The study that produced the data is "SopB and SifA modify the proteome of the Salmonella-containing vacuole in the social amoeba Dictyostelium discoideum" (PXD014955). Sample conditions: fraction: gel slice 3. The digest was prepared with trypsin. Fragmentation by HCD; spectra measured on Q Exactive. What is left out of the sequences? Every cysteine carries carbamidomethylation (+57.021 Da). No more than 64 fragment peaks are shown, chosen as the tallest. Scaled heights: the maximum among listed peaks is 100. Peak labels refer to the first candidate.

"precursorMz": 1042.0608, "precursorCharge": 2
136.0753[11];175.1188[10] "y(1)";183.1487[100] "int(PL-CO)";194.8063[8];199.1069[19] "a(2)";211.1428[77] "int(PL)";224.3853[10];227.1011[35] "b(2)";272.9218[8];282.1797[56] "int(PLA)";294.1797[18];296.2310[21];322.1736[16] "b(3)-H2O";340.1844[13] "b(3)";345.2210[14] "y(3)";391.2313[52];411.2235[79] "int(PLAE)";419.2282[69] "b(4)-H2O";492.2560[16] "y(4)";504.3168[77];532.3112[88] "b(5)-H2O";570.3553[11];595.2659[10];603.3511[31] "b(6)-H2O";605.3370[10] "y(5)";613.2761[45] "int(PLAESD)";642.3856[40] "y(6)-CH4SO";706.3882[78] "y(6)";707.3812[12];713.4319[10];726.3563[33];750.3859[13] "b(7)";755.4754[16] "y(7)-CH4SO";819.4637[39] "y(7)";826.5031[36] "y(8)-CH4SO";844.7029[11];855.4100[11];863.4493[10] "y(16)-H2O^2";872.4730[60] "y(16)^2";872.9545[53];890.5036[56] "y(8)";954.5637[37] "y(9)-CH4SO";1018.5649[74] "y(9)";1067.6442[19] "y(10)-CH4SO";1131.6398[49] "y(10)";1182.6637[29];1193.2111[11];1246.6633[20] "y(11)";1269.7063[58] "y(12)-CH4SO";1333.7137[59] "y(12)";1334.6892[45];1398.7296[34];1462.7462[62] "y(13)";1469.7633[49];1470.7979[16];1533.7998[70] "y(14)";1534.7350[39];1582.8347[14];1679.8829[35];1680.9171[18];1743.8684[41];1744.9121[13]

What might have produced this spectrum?
* EPLPLAESDIQAITLM[+15.9949]GLR | 99%